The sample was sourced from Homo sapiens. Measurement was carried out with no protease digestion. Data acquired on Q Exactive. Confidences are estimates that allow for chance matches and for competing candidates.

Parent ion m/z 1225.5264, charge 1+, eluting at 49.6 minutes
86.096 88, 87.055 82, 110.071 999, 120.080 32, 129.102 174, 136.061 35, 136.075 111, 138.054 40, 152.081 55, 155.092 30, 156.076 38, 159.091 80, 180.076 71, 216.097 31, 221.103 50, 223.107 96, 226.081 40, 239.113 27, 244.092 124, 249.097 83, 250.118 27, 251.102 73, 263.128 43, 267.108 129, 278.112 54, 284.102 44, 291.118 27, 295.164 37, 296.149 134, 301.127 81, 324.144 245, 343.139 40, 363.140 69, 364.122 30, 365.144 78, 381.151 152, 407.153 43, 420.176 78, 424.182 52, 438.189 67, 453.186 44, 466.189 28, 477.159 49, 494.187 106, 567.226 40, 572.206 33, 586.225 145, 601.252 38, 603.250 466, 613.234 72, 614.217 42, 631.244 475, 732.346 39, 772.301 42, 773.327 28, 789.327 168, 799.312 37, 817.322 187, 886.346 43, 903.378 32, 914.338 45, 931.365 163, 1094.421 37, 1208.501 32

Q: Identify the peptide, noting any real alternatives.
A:
- SYNEHWNYL | 99%

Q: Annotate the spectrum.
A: 86.10 imm L/I, 87.06 imm N, 110.07 imm H, 136.08 imm Y, 159.09 imm W, 216.10 internal-NE-28, 223.11 a2, 226.08 internal-NE-18, 239.11 internal-EH-28, 244.09 internal-NE, 249.10 internal-EH-18, 250.12 internal-YN-28, 251.10 b2, 267.11 internal-EH, 278.11 internal-YN, 295.16 y2, 296.15 internal-HW-28, 301.13 internal-WN, 324.14 internal-HW, 363.14 internal-NEH-18, 365.14 b3, 381.15 internal-NEH, 407.15 internal-YNE, 438.19 internal-HWN, 453.19 internal-EHW, 466.19 a4, 477.16 b4-17, 494.19 b4, 567.23 internal-NEHW, 601.25 internal-HWNY, 603.25 a5, 613.23 b5-18, 614.22 b5-17, 631.24 b5, 732.35 y5, 789.33 a6, 799.31 b6-18, 817.32 b6, 914.34 b7-17, 931.37 b7, 1094.42 b8, 1208.50 precursor-17

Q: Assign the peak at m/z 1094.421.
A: It is b8 at m/z 1094.421: the first 8 residues (SYNEHWNY), charge 1+.

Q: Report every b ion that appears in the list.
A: b2, b3, b4, b5, b6, b7 and b8.